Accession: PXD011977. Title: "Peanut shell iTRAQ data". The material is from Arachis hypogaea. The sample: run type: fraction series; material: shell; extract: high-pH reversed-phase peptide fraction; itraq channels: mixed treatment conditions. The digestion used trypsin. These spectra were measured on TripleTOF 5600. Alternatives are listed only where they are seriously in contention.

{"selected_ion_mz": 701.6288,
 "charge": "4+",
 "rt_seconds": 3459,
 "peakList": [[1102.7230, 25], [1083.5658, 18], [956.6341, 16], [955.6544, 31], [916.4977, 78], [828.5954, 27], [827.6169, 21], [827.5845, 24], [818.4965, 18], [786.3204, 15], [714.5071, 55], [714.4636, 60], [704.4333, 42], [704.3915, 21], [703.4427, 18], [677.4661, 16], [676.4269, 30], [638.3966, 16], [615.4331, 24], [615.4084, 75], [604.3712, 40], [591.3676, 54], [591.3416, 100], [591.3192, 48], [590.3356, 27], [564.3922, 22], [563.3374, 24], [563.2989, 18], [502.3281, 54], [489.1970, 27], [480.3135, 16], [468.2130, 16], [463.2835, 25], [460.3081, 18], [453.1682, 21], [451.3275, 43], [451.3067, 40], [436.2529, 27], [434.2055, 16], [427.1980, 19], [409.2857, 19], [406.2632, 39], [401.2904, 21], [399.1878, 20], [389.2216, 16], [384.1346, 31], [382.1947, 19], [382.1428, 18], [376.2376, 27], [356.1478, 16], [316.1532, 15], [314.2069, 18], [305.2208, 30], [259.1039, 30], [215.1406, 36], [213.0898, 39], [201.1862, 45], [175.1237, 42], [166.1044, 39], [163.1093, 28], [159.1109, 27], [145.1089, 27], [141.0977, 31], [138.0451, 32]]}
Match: (itraq8)-TGQLPDPASTDNAEFQIVLTIIR
Assignment confidence: strong, 90%
Modified residues: an iTRAQ 8-plex tag on the N-terminus
Formula: C117[13C]7H203N32[15N]O40
Mass error: -7.5 ppm
Bonds covered: 9 of 22
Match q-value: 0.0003
Protein's organism: Arachis hypogaea
Order not fixed by the main ion series: P5-D6, P7-Q16, I17-V18, I21-R23
Interpreted peaks:
mz,ion
314.2069,internal VLT
389.2216,internal FQI
401.2904,y3
406.2632,b1
463.2835,b2
468.2130,internal PDPAS
502.3281,y4
563.3374,a3
591.3416,b3
615.4084,y5
704.4333,b4
827.5845,y7
916.4977,b6